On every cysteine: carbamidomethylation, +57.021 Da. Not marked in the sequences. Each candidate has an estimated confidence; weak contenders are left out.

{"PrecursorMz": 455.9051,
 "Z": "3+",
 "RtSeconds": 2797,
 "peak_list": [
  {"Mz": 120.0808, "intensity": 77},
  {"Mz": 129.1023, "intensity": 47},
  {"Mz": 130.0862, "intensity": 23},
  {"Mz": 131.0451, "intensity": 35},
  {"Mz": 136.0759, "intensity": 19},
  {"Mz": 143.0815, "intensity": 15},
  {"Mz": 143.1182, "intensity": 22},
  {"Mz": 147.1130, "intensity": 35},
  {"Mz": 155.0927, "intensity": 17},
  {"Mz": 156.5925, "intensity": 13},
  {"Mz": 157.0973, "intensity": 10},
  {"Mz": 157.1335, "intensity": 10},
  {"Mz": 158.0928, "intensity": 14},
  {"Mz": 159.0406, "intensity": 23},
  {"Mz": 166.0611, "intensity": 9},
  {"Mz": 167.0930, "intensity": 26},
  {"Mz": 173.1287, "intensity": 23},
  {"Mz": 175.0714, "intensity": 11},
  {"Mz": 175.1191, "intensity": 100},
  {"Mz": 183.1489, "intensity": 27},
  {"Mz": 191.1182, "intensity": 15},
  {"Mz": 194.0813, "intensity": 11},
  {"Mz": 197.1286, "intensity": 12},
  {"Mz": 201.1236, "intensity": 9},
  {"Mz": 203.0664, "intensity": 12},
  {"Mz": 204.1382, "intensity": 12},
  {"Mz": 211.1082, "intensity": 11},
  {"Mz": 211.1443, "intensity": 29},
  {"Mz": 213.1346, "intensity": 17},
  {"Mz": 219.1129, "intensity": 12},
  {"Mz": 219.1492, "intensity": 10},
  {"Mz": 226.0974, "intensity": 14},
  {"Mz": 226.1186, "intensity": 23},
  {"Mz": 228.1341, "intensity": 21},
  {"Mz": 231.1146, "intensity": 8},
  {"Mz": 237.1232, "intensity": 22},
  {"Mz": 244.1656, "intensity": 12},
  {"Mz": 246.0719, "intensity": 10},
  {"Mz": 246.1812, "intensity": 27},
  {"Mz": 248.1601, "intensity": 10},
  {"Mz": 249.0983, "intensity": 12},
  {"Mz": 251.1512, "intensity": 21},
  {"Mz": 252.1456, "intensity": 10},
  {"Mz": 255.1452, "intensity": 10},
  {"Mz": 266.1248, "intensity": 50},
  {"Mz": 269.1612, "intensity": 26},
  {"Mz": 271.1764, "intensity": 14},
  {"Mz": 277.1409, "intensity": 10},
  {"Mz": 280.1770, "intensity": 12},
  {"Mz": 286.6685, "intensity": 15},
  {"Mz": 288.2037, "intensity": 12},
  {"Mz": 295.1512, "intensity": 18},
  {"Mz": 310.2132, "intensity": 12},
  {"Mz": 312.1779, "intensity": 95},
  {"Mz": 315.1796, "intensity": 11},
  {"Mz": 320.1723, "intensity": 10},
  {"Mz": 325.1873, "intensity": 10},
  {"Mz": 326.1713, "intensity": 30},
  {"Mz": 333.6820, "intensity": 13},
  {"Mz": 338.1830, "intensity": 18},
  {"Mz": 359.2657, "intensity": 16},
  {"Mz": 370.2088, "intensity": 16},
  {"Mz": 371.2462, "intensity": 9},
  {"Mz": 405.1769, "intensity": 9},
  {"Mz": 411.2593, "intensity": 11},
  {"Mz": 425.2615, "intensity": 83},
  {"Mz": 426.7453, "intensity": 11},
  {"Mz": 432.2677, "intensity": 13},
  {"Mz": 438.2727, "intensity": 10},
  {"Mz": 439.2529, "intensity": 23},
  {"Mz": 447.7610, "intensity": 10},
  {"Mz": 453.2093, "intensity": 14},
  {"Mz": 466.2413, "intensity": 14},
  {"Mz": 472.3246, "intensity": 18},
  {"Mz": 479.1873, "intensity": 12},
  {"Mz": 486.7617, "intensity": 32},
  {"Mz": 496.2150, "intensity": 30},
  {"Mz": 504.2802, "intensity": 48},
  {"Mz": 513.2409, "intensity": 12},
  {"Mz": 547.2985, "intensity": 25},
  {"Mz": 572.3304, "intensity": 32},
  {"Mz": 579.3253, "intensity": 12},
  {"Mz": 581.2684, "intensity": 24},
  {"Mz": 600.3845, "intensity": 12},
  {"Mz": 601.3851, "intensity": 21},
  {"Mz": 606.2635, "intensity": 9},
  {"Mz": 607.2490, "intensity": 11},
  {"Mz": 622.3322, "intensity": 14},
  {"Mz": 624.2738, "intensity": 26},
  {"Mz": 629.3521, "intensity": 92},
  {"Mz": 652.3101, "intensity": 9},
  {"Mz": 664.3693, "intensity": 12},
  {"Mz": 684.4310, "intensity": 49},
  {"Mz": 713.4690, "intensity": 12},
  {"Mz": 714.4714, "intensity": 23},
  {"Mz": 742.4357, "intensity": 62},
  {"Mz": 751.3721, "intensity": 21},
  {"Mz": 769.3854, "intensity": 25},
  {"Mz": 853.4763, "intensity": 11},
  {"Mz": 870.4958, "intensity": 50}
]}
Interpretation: (carb)-DSIHQLGFIHR [99%]
Modified residues: carbamylation on the N-terminus
Monoisotopic mass: 1364.6949 Da
Mass error: -1.1 ppm
Explained intensity: 42%
From protein: Serine/threonine-protein kinase 38 (STK38, Q15208)
Protein positions: 201-211
Measured neutral mass: 1364.693 Da
Residues the ladder does not order: none
Fragment assignments: 175.1191 = y1, 312.1779 = y2, 629.3521 = y5, 425.2615 = y3, 120.0808 = imm(F), 742.4357 = y6, 870.4958 = y7, 504.2802 = y8(2+), 131.0451 = a1, 572.3304 = y4, 496.2150 = b4, 624.2738 = b5, 159.0406 = b1, 338.1830 = SIH internal, 295.1512 = y2-17, 213.1346 = y3(2+), 286.6685 = y4(2+), 158.0928 = y1-17, 466.2413 = SIHQ internal, 156.5925 = y2(2+), 853.4763 = y7-17, 607.2490 = b5-17, 315.1796 = y5(2+), 320.1723 = SIH-18 internal, 246.0719 = b2, 606.2635 = b5-18

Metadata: The analysed material came from Homo sapiens. Sample conditions: clinical group: histologically normal; time: adult; material: CD4+ T cells; extract: basic reversed-phase peptide fractionation; method: basic reversed-phase fractionation, LTQ Orbitrap Elite; fraction: 24. MS2 fragmentation method: HCD.